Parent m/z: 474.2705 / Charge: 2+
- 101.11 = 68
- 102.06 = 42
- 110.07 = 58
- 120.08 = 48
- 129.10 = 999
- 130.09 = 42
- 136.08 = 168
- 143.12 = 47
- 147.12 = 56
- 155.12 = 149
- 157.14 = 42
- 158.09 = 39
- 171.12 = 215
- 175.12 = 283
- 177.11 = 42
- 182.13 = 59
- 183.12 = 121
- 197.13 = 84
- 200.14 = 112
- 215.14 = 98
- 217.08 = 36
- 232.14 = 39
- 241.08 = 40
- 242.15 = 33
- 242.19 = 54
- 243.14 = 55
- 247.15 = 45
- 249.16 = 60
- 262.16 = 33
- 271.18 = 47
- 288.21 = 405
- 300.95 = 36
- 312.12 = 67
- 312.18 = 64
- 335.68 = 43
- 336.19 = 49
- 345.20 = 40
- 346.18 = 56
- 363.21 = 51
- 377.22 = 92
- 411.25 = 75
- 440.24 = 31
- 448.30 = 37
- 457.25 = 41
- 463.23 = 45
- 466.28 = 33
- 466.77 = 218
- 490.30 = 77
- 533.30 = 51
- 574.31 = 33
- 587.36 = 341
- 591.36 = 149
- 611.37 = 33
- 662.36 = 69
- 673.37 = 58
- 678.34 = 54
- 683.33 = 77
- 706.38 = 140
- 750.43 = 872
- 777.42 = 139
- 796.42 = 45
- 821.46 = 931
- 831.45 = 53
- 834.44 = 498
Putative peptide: IGADTITTR (0.99)
Chemical formula: C39H70N12O15
Share of listed intensity explained: 21%
Backbone bonds with an ion: 7 of 8
From protein: DNA-binding response regulator (BTBSAS_50119, A0A1D2KM62)
Residues: 195-203
Neutral mass: 946.526 Da
Order taken from the database: none
Fragment annotation: 175.12 = y1, 377.22 = y3, 490.30 = y4, 591.36 = y5, 706.38 = y6, 777.42 = y7, 834.44 = y8, 171.12 = b2, 242.15 = b3, 158.09 = y1-NH3, 143.12 = a2

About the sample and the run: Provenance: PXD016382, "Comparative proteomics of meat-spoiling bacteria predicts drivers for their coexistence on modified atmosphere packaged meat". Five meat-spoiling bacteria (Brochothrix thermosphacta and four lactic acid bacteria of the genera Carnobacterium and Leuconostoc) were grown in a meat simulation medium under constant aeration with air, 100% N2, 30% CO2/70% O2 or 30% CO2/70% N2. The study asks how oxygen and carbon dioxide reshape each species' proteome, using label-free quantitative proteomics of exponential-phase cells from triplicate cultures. Sample conditions: material: bacterial cells; medium: meat simulation medium; time: exponential growth phase. Protease for the digest: trypsin. Instrument used: Q Exactive HF-X. Fragmentation used: HCD.